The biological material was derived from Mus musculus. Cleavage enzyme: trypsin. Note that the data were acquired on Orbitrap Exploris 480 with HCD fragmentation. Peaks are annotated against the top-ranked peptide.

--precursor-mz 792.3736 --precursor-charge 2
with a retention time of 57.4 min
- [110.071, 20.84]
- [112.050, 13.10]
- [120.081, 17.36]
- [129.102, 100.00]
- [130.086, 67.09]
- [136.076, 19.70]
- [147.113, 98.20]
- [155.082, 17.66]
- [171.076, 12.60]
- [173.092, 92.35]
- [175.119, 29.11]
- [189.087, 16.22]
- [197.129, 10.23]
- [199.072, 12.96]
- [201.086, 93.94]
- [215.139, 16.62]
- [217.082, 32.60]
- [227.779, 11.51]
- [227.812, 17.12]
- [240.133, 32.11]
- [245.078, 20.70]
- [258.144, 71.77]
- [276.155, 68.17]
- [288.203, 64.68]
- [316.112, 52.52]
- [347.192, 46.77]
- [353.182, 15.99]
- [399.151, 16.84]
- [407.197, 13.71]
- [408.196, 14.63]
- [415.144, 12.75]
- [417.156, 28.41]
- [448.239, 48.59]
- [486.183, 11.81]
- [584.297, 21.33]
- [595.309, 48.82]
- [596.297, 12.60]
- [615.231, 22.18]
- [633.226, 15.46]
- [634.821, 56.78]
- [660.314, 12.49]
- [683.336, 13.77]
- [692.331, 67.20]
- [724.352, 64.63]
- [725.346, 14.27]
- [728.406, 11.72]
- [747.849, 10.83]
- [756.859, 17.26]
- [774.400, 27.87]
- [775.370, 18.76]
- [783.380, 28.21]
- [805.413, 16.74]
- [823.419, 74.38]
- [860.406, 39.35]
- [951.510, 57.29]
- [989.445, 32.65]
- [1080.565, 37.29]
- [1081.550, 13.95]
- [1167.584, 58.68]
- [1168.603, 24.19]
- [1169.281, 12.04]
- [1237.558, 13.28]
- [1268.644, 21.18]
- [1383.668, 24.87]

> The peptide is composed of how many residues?
14 residues.

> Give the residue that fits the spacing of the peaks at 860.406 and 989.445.
Between the peaks lies a gap of 129.039, matching glutamate (E), for which the residue mass is 129.043.

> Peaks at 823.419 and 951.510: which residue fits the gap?
The difference is 128.091, which corresponds to lysine (K), residue mass 128.095.

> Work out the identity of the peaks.
147.113 y1 +K, 276.155 y2 +E, 347.192 y3 +A, 448.239 y4 +T, 595.309 y5 +F, 724.352 y6 +E, 823.419 y7 +V, 951.510 y8 +K, 1080.565 y9 +E, 1167.584 y10 +S, 584.297 y10++, 1268.644 y11 +T, 634.821 y11++, 1383.668 y12 +D, 692.331 y12++, 756.859 y13++ +E, 201.086 b2 +AE, 316.112 b3 +D, 417.156 b4 +T, 633.226 b6 +SE, 860.406 b8 +KV, 989.445 b9 +E, 1237.558 b11 +FT, 129.102 y1-H2O, 130.086 y1-NH3, 258.144 y2-H2O, 805.413 y7-H2O, 683.336 y12-H2O++, 747.849 y13-H2O++, 399.151 b4-H2O, 486.183 b5-H2O, 615.231 b6-H2O, 173.092 a2, 783.380 prec-H2O++, 171.076 TS-H2O internal, 189.087 TS internal, 199.072 DT-H2O internal, 217.082 DT internal, 245.078 ED internal, 120.081 immonium F

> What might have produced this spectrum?
AEDTSEKVEFTAEK (prob. 99%)